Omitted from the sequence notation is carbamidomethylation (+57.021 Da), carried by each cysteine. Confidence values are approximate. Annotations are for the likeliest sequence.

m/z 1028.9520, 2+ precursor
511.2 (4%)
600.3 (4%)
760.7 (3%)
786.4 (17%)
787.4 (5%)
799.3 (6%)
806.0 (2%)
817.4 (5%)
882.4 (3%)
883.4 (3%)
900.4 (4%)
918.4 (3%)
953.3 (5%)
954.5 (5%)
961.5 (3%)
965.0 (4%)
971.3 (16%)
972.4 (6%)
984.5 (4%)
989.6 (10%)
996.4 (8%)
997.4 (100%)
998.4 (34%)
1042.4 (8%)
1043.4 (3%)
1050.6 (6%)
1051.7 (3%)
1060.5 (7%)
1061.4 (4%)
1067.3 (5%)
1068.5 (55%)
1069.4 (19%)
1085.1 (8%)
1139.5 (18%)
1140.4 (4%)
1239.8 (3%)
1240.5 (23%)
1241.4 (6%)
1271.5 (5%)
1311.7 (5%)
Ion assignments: 786.4 (y7), 997.4 (y9), 1068.5 (y10), 1139.5 (y11), 1240.5 (y12), 1311.7 (y13), 817.4 (b9), 918.4 (b10), 989.6 (b11), 1060.5 (b12), 1271.5 (b14), 511.2 (y5-H2O), 882.4 (y8-H2O), 1050.6 (y10-H2O), 600.3 (b7-H2O), 799.3 (b9-H2O), 1042.4 (b12-H2O), 961.5 (a11), 971.3 (b11-H2O or y20²⁺), 787.4 (y7 isotope), 998.4 (y9 isotope), 1051.7 (y10-H2O isotope), 1061.4 (b12 isotope), 1069.4 (y10 isotope), 1241.4 (y12 isotope)
Sequence: DSGAASEQATAAPNPCSSSSR[+6.0201]
Certainty: 90%
Modifications: a heavy SILAC label on R21 | Chemical formula: C72[13C]6H127N27O36S | Calculated mass: 2055.8859 Da | Precursor mass error: +1.7 ppm | Share of listed intensity explained: 85% | Bonds covered: 6 of 20 | Protein's organism: Homo sapiens

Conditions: In terms of species, the sample is from Homo sapiens. Protease: trypsin. MS/MS on LTQ Orbitrap Velos, fragmentation by CID. Expect fragment mass errors of up to 0.5 m/z.